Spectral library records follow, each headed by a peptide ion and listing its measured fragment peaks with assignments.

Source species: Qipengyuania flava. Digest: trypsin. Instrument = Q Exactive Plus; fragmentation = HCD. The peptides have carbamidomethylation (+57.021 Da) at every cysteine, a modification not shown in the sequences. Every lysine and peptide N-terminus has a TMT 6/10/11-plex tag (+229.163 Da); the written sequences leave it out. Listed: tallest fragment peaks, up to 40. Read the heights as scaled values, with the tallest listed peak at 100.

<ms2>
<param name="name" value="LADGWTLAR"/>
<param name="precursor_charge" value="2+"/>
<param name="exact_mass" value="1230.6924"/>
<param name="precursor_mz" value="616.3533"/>
<mz>114.07 158.09 159.09 175.12 175.16 188.16 229.13 229.16 230.17 315.26 343.25 376.27 400.27 414.29 513.36 529.32 530.31 586.33 594.34 607.84 647.42 703.39 744.41 745.40 772.42 818.40 829.43 855.45 873.46 874.46 888.56 889.45 890.44 986.53 1002.52 1057.54 1058.56 1072.68 1073.67 1074.56</mz>
<height>6 14 10 70 6 15 16 5 100 29 41 14 10 6 10 54 14 17 6 5 13 80 16 5 21 6 5 12 28 13 13 22 6 6 12 17 6 5 13 91</height>
<ion>"" "y1-NH3" "imm. W" "y1" "" "" "y2-NH3" "" "intact tag" "a1" "b1" "" "" "b2" "" "b3" "" "b4" "" "p-NH3²⁺" "" "y6" "" "" "b5" "y7" "" "b6-H2O" "b6" "" "" "y8" "" "b7" "" "" "" "" "" ""</ion>
</ms2>
Confidence in the match: 0.99

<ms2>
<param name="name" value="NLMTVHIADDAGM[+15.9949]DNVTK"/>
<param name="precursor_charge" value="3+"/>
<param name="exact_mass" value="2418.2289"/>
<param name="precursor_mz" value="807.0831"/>
<mz>110.07 120.08 175.12 213.09 226.12 230.17 248.18 329.24 376.27 377.21 391.21 463.26 477.32 515.30 519.80 576.39 612.84 644.34 670.34 689.39 690.44 721.41 723.45 723.94 724.45 749.44 770.44 774.43 780.41 781.40 788.45 894.49 903.40 904.00 904.51 945.51 961.05 1016.54 1021.02 1317.64</mz>
<height>100 11 16 11 12 40 18 8 28 8 24 39 30 16 13 12 13 22 24 24 13 8 13 28 33 9 11 32 8 18 50 12 9 10 20 9 14 9 8 10</height>
<ion>"imm. H" "" "" "" "" "intact tag" "" "" "y1" "" "" "b6²⁺" "y2" "" "b7²⁺" "y3" "b9²⁺" "" "b10²⁺" "b4" "y4" "" "" "" "" "" "b5-H2O" "" "" "" "b5" "" "" "" "" "" "" "" "" "y11-CH4SO"</ion>
</ms2>
Confidence in the match: 0.99

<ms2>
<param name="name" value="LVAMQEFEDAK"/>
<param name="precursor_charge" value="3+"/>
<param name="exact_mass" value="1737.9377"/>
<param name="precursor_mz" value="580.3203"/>
<mz>101.07 102.06 103.05 104.05 120.08 136.08 175.12 209.13 215.07 230.17 231.11 237.12 241.08 248.18 249.12 254.15 258.11 260.11 277.12 315.26 322.70 343.25 376.27 442.32 447.31 513.36 562.34 600.38 616.40 644.40 661.42 673.37 691.38 715.41 744.46 772.46 838.45 873.50 885.43 901.50</mz>
<height>16 15 7 22 100 10 2 6 2 29 9 2 10 5 9 7 9 5 6 4 3 14 38 22 49 69 50 5 3 40 6 10 28 5 5 22 11 5 2 30</height>
<ion>"imm. Q" "imm. E" "" "imm. M" "imm. F" "" "" "" "" "intact tag" "" "" "" "" "internal-EF-CO" "" "internal-QE" "internal-MQ" "internal-EF" "a1" "" "b1" "y1" "b2" "y2" "b3" "y3" "" "a4" "b4" "" "y4-H2O" "y4" "" "a5" "b5" "y5" "a6" "" "b6"</ion>
</ms2>
Confidence in the match: 0.99

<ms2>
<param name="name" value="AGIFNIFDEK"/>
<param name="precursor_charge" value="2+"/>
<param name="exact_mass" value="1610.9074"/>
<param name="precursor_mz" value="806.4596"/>
<mz>120.08 158.13 161.63 161.65 175.16 188.16 229.17 230.17 255.10 273.21 301.21 358.23 376.27 443.32 471.31 487.31 505.32 590.39 618.38 620.35 704.42 727.90 732.42 767.41 797.46 797.95 817.51 845.51 880.49 992.57 994.54 1107.60 1141.61 1236.65 1254.67 1255.66 1311.71 1382.74 1437.78 1454.79</mz>
<height>8 4 3 5 15 8 3 96 8 15 30 43 40 36 41 4 85 5 18 23 4 4 48 37 14 23 13 27 13 8 16 39 28 12 11 7 15 14 11 100</height>
<ion>"imm. F" "" "" "" "" "" "" "intact tag" "" "a1" "b1" "b2" "y1" "a3" "b3" "y2-H2O" "y2" "a4" "b4" "y3" "a5" "" "b5" "y4" "p-H2O²⁺" "p-NH3²⁺" "a6" "b6" "y5" "b7" "y6" "b8" "y7" "b9" "" "" "y9" "" "" ""</ion>
</ms2>
Confidence in the match: 0.99

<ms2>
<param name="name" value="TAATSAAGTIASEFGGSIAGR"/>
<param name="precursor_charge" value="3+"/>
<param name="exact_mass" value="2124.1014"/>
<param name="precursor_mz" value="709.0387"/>
<mz>120.08 175.12 175.16 212.10 230.17 232.14 248.18 262.12 313.18 357.70 366.71 376.27 402.22 430.74 447.31 472.25 479.26 481.26 514.80 528.79 551.30 553.31 560.31 594.38 617.33 643.36 661.37 666.32 690.41 715.38 732.41 740.48 764.40 803.44 860.46 893.44 943.50 961.51 980.48 1051.51</mz>
<height>34 9 8 8 91 7 8 10 9 17 11 100 14 8 48 17 7 8 13 10 8 7 7 17 26 9 11 10 13 11 21 6 27 13 11 8 21 15 24 23</height>
<ion>"imm. F" "y1" "" "" "intact tag" "y2" "" "internal-FGG" "" "" "" "" "" "" "" "" "" "" "" "" "" "" "y6" "" "y7" "b5-H2O" "b5" "" "" "" "b6" "" "y8" "b7" "b8" "y9" "b9-H2O" "b9" "y10" "y11"</ion>
</ms2>
Confidence in the match: 0.99